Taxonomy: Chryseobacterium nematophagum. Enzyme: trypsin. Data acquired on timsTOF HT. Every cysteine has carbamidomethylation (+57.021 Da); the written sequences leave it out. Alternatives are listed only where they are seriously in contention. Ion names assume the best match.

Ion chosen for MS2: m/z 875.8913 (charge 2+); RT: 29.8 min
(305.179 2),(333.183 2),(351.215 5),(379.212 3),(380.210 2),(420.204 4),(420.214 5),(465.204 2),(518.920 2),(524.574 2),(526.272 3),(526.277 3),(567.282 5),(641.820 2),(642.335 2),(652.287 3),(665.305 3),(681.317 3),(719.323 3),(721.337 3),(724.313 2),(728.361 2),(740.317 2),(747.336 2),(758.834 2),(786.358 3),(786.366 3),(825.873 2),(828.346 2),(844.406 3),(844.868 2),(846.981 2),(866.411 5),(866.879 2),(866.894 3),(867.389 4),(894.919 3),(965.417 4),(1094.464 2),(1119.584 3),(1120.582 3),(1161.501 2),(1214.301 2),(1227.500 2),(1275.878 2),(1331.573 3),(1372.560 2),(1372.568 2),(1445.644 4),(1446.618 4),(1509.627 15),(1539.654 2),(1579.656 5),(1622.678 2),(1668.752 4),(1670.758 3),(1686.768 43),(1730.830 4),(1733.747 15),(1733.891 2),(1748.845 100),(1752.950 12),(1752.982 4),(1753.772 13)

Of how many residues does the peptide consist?
It contains 15 residues.

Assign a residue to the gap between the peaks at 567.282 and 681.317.
A difference of 114.035 is observed; it matches asparagine (N), residue mass 114.043.

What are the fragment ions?
305.18 is y3; 351.22 is a4; 379.21 is b4; 420.20 is y4; 526.28 is b5; 567.28 is y5; 681.32 is y6; 786.36 is b7; 828.35 is y7; 866.88 is precursor-18^2; 867.39 is precursor-17^2; 965.42 is y8; 1094.46 is y9; 1161.50 is y10-64; 1331.57 is b11; 1372.57 is y11; 1446.62 is b12; 1509.63 is y12

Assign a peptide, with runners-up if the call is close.
GLAHFMEHM[+15.9949]NFN[+0.9840]GTK - 98%

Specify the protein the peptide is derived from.
Insulinase family protein (D1632_06190, A0A3M7L9I9), residues 71 to 85 (other genes whose proteins hold it: 1).

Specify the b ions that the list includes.
b4, b5, b7, b11 and b12.

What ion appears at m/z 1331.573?
It is b11 at m/z 1331.573: the first 11 residues (GLAHFMEHMNF), charge 1+.